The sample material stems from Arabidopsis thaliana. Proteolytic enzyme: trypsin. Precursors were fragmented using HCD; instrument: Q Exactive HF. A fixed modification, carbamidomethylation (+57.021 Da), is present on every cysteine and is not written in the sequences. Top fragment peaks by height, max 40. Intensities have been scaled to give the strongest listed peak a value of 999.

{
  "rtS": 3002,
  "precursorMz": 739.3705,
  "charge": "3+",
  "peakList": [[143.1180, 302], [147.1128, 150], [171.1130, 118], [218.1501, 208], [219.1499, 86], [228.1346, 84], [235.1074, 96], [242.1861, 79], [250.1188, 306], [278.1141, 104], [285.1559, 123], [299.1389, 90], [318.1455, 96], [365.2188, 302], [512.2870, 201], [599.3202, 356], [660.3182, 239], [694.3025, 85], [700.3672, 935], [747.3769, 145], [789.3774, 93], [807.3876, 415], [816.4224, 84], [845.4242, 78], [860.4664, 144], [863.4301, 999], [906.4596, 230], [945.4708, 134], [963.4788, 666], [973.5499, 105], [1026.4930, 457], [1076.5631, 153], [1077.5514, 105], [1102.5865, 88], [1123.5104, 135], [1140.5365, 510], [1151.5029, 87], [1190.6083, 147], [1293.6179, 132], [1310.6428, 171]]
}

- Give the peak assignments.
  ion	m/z
y1 +K	147.1128
y2 +A	218.1501
y3 +F	365.2188
y4 +F	512.2870
y5 +S	599.3202
y6 +T	700.3672
y7 +Y	863.4301
y8 +Y	1026.4930
y9 +N	1140.5365
y11 +GI	1310.6428
b2 +LK	242.1861
b6	660.3182
b7 +F	807.3876
b8 +V	906.4596
b9 +G	963.4788
b10 +I	1076.5631
b11 +N	1190.6083
y7-18	845.4242
y9-17	1123.5104
y11-17	1293.6179
b7-18	789.3774
b9-18	945.4708
GI-28 internal	143.1180
GI internal	171.1130
IN internal	228.1346
SF internal	235.1074
NY-28 internal	250.1188
NY internal	278.1141
GIN internal	285.1559

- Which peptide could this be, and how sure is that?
  LKDSTDFVGINYYTSFFAK (secure, 99%)

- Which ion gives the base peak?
  You are looking at y7 at m/z 863.4301, which corresponds to the last 7 residues (YTSFFAK), charge 1+.

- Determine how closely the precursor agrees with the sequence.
  We calculate m/z 739.3685, so the error is +2.7 ppm.

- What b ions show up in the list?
  b2, b6, b7, b8, b9, b10 and b11.

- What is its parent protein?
  Beta-glucosidase 19 (BGLU19, Q9LIF9), residues 333 to 351; it is shared, with other genes numbering 2.